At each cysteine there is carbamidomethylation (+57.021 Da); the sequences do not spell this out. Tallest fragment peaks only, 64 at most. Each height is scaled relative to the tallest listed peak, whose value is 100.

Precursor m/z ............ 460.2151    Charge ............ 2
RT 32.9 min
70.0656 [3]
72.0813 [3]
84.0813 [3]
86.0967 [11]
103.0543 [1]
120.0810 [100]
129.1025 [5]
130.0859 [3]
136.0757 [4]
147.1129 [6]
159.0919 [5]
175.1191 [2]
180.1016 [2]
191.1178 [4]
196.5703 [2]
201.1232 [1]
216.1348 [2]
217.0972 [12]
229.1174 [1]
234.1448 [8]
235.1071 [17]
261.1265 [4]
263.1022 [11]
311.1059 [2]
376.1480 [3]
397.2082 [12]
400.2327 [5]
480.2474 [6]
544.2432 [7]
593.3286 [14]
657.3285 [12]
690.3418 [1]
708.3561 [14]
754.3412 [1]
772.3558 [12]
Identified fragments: y1 = 147.11; y2 = 234.14; y3 = 397.21; y4 = 544.24; y5 = 657.33; y6 = 772.36; b2 = 263.10; y1-H2O = 129.10; y1-NH3 = 130.09; y2-H2O = 216.13; y4-CH4SO = 480.25; y5-CH4SO = 593.33; y6-CH4SO = 708.36; y6-H2O = 754.34; a2 = 235.11; int DL-CO = 201.12; int DL = 229.12; int LM[+15.9949] = 261.13; int M[+15.9949]Y = 311.11; immonium K-NH3 = 84.08; immonium L/I = 86.10; immonium F = 120.08; immonium Y = 136.08
Peptide call: FDLM[+15.9949]YSK
Conf.: 0.99
Modified residues: oxidation on M4
Chemical formula: C42H62N8O13S
Calculated mass: 918.4157 Da
Precursor mass error: -0.1 ppm
Explained intensity: 85%
Bond coverage: 6 of 6
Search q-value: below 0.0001
Stretches of unproven order: none

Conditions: Species sampled: Sordaria macrospora. Conditions of this sample: strain: R19027 (wild type); genotype: wild type; genome: PRJNA391581; material: mycelium; time: 7 days; medium: BMM liquid medium; method: trypsin digestion, pH 8. Proteolysis was carried out with trypsin.